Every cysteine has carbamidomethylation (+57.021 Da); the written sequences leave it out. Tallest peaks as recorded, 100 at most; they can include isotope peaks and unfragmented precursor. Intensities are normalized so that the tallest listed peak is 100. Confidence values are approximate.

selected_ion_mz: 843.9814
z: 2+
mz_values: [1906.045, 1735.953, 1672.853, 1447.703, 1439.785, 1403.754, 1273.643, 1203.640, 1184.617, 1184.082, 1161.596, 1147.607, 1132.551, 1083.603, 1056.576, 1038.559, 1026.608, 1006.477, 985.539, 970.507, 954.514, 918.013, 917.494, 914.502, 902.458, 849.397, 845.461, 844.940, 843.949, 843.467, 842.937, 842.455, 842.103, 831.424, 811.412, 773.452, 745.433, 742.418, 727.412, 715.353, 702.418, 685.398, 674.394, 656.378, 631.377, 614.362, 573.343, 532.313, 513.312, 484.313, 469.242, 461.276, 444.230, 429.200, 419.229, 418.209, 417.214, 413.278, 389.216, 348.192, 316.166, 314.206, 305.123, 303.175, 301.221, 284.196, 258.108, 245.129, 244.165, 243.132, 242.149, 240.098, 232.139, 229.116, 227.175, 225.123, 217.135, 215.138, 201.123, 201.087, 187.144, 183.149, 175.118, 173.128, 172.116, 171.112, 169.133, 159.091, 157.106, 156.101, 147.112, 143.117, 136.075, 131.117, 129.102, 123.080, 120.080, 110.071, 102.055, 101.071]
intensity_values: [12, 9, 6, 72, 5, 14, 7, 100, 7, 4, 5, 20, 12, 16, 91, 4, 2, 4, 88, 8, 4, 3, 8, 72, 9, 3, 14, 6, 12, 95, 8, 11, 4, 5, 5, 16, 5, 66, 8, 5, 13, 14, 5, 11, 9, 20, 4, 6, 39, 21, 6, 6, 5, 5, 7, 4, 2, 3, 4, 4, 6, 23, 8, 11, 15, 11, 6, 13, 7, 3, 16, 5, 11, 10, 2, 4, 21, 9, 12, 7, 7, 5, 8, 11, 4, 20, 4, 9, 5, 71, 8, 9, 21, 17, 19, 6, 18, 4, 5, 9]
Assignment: AVLK[+72.0211]FAAATGATPIAGR
Confidence: likely
Neutral mass: 1685.948 Da
Ions assigned: 175.12 -> y1 +R, 232.14 -> y2 +G, 303.18 -> y3 +A, 513.31 -> y5 +PI, 614.36 -> y6 +T, 685.40 -> y7 +A, 742.42 -> y8 +G, 914.50 -> y10 +AT, 985.54 -> y11 +A, 1056.58 -> y12 +A, 1203.64 -> y13 +F, 1403.75 -> y14 +K[+72.0211], 171.11 -> b2 +AV, 284.20 -> b3 +L, 484.31 -> b4 +K[+72.0211], 631.38 -> b5 +F, 702.42 -> b6 +A, 773.45 -> b7 +A, 1038.56 -> y12-H2O, 143.12 -> a2, 242.15 -> internal IAG, 314.21 -> internal LK[+72.0211], 348.19 -> internal K[+72.0211]F, 419.23 -> internal K[+72.0211]FA, 461.28 -> internal LK[+72.0211]F, 532.31 -> internal LK[+72.0211]FA, 120.08 -> imm(F), 172.12 -> b2 13C

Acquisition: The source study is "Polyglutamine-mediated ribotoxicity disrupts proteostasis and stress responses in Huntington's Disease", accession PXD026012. Species listed for the study: Homo sapiens and Mus musculus. Experimental condition: method: HCD, Orbitrap MS/MS peak list (MaxQuant). Peptides were generated by digestion with trypsin. Fragment m/z values are singly charged equivalents where a charge could be assigned, and as recorded otherwise.